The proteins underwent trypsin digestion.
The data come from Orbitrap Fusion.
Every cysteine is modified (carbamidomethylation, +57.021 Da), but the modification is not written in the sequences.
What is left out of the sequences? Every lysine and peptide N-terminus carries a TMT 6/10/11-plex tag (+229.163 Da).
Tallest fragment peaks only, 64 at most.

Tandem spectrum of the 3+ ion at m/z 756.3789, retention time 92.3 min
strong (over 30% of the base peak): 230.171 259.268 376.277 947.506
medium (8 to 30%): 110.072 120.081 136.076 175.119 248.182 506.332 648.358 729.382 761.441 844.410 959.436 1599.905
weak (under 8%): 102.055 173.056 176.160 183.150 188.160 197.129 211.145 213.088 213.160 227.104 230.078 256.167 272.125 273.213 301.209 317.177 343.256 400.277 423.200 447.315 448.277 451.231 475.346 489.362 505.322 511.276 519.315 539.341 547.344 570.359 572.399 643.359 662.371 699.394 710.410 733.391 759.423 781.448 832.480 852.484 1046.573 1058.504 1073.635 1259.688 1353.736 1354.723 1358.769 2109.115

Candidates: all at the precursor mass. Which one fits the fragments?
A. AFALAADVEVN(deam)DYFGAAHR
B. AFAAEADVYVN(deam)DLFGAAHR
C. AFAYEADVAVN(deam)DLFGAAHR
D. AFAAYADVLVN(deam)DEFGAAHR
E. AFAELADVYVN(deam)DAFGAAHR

Candidate E. b and y ions matched to peaks: 5 for A, 5 for B, 5 for C, 5 for D and 14 for E.

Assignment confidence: 99%
Fragment assignments: 102.06 (E immonium) | 110.07 (H immonium) | 120.08 (F immonium) | 136.08 (Y immonium) | 175.12 (y1) | 230.17 (tag ion) | 273.21 (a1) | 301.21 (b1) | 448.28 (b2) | 511.28 (y5) | 519.32 (b3) | 648.36 (b4) | 729.38 (y7) | 761.44 (b5) | 832.48 (b6) | 844.41 (y8) | 947.51 (b7) | 959.44 (y9) | 1046.57 (b8) | 1058.50 (y10)